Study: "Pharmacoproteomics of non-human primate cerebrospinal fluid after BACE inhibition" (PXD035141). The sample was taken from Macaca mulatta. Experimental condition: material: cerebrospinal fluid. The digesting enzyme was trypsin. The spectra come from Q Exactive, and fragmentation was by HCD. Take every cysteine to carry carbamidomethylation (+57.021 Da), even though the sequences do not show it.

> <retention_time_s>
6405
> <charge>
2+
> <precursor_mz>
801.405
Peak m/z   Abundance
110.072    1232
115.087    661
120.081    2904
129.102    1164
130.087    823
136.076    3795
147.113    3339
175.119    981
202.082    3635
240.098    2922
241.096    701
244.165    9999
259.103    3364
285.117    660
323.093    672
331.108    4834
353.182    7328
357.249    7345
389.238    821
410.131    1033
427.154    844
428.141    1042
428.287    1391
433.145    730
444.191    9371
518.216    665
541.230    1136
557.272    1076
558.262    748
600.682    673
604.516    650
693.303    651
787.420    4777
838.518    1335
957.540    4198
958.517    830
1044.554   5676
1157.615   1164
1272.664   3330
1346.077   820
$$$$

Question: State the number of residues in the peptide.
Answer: Residue count: 16.

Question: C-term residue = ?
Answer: K (lysine).

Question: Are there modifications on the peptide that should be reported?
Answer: No, none.

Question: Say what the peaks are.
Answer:
  147.11 y_1 +K
  357.25 y_3 +PL
  428.29 y_4 +A
  787.42 y_7 +TEE
  1044.55 y_10 +SGI
  1272.66 y_12 +DL
  202.08 b_2 +SN
  259.10 b_3 +G
  129.10 y_1-H2O
  130.09 y_1-NH3
  241.10 b_3-H2O
  427.15 b_5-H2O
  428.14 b_5-NH3
  541.23 b_6-NH3

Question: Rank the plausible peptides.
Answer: SNGADLSGITEEAPLK
Estimated probability: 99%
Alternative assignments: none close

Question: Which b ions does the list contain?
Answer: b2 and b3.

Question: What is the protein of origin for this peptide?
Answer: Alpha-1-antitrypsin (SERPINA1, F6U0C8), residues 377 to 392 (shared; other genes: 1).